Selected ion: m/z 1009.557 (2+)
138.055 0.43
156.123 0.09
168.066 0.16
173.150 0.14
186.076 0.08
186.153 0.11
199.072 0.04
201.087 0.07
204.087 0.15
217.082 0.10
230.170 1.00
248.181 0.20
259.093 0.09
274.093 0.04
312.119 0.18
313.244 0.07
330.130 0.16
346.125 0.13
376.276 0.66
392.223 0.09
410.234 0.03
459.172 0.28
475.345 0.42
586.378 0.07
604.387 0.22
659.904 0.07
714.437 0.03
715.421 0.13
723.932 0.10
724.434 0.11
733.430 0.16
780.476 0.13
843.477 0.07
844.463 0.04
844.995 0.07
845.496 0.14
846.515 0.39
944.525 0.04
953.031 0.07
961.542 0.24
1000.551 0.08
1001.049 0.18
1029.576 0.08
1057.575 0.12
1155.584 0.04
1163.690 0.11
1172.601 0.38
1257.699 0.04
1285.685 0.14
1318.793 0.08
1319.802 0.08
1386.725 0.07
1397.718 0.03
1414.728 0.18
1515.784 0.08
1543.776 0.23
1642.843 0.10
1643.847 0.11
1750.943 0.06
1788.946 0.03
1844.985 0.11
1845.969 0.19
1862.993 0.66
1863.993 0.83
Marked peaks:
m/z 199.072: SE-H2O internal
m/z 201.087: b2
m/z 217.082: SE internal
m/z 230.170: tag ion
m/z 259.093: EE internal
m/z 312.119: b3-H2O
m/z 330.130: b3
m/z 346.125: SEE internal
m/z 376.276: y1
m/z 459.172: b4
m/z 475.345: y2
m/z 586.378: y3-H2O
m/z 604.387: y3
m/z 659.904: y7++
m/z 714.437: LQK[TMT6plex]D internal
m/z 715.421: y4-H2O
m/z 723.932: y8++
m/z 724.434: y8++ isotope
m/z 733.430: y4
m/z 780.476: y9++
m/z 844.995: y10++
m/z 845.496: y10++ isotope
m/z 846.515: y5
m/z 953.031: y12++
m/z 961.542: y6
m/z 1000.551: parent-H2O++
m/z 1001.049: parent-NH3++
m/z 1029.576: a7
m/z 1057.575: b7
m/z 1155.584: b8-NH3
m/z 1172.601: b8
m/z 1285.685: b9
m/z 1318.793: y7
m/z 1319.802: y7 isotope
m/z 1386.725: a10
m/z 1414.728: b10
m/z 1515.784: a11
m/z 1543.776: b11
m/z 1642.843: b12
m/z 1643.847: b12 isotope
Candidates, best first: {"[Acetyl]-ASEELQK[TMT6plex]DLEEVK[TMT6plex]": "99%"}
Modified residues: acetylation on the N-terminus, a TMT 6/10/11-plex tag on K7 and a TMT 6/10/11-plex tag on K13; Molecular formula: C82[13C]8H150N18[15N]2O31; Theoretical neutral mass: 2017.0985 Da; Matched intensity: 65%; Bond coverage: 12 of 12; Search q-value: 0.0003; From protein: Calcyclin-binding protein (CACYBP, Q9HB71); Protein positions: 2-14; Organism: Homo sapiens; Measured neutral mass: 2017.099 Da

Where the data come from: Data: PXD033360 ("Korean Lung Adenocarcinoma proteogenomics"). In terms of species, the sample is from Homo sapiens. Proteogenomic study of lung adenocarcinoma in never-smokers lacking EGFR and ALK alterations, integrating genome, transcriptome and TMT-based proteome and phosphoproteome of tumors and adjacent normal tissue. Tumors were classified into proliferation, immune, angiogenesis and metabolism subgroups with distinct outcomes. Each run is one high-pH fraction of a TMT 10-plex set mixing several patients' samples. Experimental condition: material: lung tissue; clinical group: never-smoker lung adenocarcinoma without EGFR or ALK alteration; extract: tryptic peptides, high-pH reversed-phase fraction, global proteome; fraction: 8. For digestion, trypsin was used. Acquisition details: instrument Q Exactive, fragmentation HCD.